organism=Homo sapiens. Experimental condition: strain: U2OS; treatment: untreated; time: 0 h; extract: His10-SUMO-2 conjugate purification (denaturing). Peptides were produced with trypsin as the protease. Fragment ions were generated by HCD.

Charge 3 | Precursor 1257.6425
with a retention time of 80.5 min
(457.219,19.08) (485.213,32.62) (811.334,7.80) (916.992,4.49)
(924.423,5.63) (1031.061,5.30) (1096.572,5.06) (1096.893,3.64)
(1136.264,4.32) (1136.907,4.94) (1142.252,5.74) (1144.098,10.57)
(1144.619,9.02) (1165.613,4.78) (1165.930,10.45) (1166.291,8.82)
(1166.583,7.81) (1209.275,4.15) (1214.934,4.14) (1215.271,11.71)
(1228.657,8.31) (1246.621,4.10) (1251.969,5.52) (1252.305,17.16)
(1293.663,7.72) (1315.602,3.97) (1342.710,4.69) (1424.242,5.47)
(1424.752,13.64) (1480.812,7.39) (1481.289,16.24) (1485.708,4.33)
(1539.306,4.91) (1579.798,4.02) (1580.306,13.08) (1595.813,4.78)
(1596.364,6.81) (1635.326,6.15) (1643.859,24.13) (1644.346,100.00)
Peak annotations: y15^2 916.992, y21^2 1228.657, y23^2 1342.710, y24^2 1424.242, y28^2 1643.859, b4 485.213, b7 811.334, b8 924.423, b11 1315.602, b13 1485.708, y9-17 1144.619, y28-17^2 1635.326, a4 457.219, precursor-17^3 1251.969, precursor-17^3 M+1 1252.305, y24^2 M+1 1424.752
Candidates:
- FEAHPNDLYVEGLPENIPFRSPSWYGIPRLEK (prob. 0.60)
Precursor neutral mass: 3769.906 Da